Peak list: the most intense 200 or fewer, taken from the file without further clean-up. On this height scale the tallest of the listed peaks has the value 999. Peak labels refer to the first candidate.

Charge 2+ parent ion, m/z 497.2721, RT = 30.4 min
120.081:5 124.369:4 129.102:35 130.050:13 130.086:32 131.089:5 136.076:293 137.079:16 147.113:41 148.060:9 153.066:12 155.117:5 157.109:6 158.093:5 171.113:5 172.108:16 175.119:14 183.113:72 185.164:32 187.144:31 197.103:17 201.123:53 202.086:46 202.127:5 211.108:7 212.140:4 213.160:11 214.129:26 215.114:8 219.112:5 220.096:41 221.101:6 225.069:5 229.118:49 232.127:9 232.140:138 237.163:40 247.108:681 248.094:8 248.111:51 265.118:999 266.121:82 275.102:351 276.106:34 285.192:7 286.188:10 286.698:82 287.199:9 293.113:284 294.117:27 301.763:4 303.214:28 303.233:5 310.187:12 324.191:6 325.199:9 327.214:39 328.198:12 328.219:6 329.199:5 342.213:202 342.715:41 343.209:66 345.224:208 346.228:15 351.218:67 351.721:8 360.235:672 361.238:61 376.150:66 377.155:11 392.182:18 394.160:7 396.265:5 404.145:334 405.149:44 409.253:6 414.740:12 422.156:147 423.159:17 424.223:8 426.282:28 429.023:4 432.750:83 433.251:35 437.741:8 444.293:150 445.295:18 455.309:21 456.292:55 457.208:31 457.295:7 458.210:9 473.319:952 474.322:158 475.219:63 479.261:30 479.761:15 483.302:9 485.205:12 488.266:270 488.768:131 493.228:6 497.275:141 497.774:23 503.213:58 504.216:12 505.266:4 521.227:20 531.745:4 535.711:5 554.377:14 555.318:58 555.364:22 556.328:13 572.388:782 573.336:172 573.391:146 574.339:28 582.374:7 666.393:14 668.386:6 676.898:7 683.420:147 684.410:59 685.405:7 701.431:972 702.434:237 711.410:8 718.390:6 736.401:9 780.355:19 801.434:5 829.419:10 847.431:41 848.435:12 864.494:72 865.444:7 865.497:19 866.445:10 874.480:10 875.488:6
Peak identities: 129.102 y1-H2O, 130.086 y1-NH3, 131.089 y1-NH3 iso1, 136.076 imm(Y), 137.079 imm(Y) iso1, 147.113 y1, 171.113 IG internal, 185.164 VI-CO internal, 201.123 EV-CO internal, 202.127 EV-CO internal iso1, 211.108 EV-H2O internal, 213.160 VI internal, 214.129 GR internal, 229.118 EV internal, 237.163 y4++, 265.118 a2, 266.121 a2 iso1, 275.102 b2-H2O, 276.106 b2-H2O iso1, 286.188 y2-NH3, 286.698 y5++, 287.199 y5++ iso1, 293.113 b2, 294.117 b2 iso1, 303.214 y2, 327.214 IGR internal, 328.219 IGR internal iso1, 342.213 y6-H2O++, 342.715 y6-H2O++ iso1, 343.209 y3-NH3, 351.218 y6++, 351.721 y6++ iso1, 360.235 y3, 361.238 y3 iso1, 392.182 YEV internal, 394.160 a3, 404.145 b3-H2O, 405.149 b3-H2O iso1, 422.156 b3, 423.159 b3 iso1, 424.223 b7++, 426.282 VIGR internal, 432.750 y7++, 433.251 y7++ iso1, 455.309 y4-H2O, 456.292 y4-NH3, 457.295 y4-NH3 iso1, 473.319 y4, 474.322 y4 iso1, 488.266 parent-H2O++, 488.768 parent-H2O++ iso1, 493.228 a4, 497.275 parent++, 497.774 parent++ iso1, 503.213 b4-H2O, 504.216 b4-H2O iso1, 505.266 YEVI internal, 521.227 b4, 555.364 y5-NH3, 572.388 y5, 573.391 y5 iso1, 683.420 y6-H2O, 684.410 y6-NH3, 701.431 y6, 702.434 y6 iso1, 829.419 b7-H2O, 847.431 b7, 848.435 b7 iso1, 864.494 y7, 865.497 y7 iso1
Putative peptide: EYEVIGRK (0.99)
PTMs: none; Calculated mass: 992.5291 Da; Error: +0.6 ppm; Matched intensity: 79%; Protein's organism: Trichoplusia ni; Measured neutral mass: 992.530 Da; Residues whose order the peaks leave open: none

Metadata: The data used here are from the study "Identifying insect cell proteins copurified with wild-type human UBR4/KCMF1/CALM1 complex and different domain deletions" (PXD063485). Derived from Trichoplusia ni. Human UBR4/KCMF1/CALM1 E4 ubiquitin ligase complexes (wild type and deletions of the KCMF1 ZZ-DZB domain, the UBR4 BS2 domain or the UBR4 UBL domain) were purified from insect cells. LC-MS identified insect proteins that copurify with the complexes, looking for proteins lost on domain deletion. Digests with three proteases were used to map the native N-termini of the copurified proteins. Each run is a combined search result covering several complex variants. Conditions of this sample: strain: High Five cells; material: purified recombinant human UBR4/KCMF1/CALM1 complex with copurified insect proteins; extract: HisTrap affinity and size-exclusion purification. Digested with trypsin. The instrument was Orbitrap Exploris 480, and the fragmentation method was HCD.